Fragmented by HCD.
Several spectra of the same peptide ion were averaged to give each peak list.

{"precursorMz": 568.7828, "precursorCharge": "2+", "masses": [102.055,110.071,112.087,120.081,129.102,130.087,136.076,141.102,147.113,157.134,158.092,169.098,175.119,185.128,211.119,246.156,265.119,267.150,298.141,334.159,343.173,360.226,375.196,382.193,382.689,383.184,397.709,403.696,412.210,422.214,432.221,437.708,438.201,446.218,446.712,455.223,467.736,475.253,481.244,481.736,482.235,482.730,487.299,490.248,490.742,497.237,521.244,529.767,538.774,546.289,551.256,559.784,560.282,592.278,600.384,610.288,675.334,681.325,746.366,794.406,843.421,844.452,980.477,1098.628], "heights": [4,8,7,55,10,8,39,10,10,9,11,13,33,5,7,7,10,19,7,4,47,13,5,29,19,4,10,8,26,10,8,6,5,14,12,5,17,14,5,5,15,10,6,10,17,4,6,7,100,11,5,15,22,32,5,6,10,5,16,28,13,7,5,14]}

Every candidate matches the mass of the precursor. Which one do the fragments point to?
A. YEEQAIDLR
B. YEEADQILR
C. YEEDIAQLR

C
Count of matched b and y ions: 2 for A, 2 for B and 4 for C.

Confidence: very strong
Assigned peaks: 102.055 [immonium E] | 112.087 [immonium R-NH3] | 136.076 [immonium Y] | 158.092 [y1-NH3] | 175.119 [y1] | 265.119 [a2] | 487.299 [y4] | 559.784 [p-H2O²⁺] | 560.282 [p-NH3²⁺] | 600.384 [y5] | 844.452 [y7]